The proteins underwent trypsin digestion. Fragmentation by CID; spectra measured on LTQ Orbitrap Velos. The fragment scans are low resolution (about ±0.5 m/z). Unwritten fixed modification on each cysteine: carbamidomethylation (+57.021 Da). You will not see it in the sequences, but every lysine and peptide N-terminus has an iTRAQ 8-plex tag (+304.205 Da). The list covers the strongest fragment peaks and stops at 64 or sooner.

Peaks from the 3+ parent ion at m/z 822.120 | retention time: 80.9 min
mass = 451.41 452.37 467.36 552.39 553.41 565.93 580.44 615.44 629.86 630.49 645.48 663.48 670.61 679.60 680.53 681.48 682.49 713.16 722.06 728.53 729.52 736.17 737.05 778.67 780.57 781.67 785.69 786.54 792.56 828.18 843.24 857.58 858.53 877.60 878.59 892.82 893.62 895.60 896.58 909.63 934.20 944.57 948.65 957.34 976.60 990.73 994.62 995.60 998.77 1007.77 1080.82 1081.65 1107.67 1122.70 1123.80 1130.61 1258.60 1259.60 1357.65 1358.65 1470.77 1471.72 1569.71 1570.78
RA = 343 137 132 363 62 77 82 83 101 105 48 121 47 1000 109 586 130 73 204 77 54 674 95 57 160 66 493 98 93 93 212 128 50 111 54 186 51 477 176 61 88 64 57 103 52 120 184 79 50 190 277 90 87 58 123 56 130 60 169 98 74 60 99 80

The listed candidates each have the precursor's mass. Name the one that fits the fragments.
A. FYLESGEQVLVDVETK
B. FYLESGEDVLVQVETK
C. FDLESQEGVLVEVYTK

A

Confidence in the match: confident, 99%
Fragment ions: 451.41 [y1+], 552.39 [y2+], 553.41 [y2+ iso1], 565.93 [b7++], 615.44 [b2+], 629.86 [b8++], 663.48 [y3-H2O+], 670.61 [b9-H2O++], 679.60 [b9++], 681.48 [y3+], 682.49 [y3+ iso1], 728.53 [b3+], 736.17 [b10++], 780.57 [y4+], 781.67 [y4+ iso1], 785.69 [b11++], 843.24 [b12++], 857.58 [b4+], 858.53 [b4+ iso1], 877.60 [y5-H2O+], 892.82 [b13++], 895.60 [y5+], 896.58 [y5+ iso1], 944.57 [b5+], 957.34 [b14++], 976.60 [y6-H2O+], 994.62 [y6+], 995.60 [y6+ iso1], 1007.77 [b15++], 1107.67 [y7+], 1130.61 [b7+], 1258.60 [b8+], 1259.60 [b8+ iso1], 1357.65 [b9+], 1358.65 [b9+ iso1], 1470.77 [b10+], 1471.72 [b10+ iso1]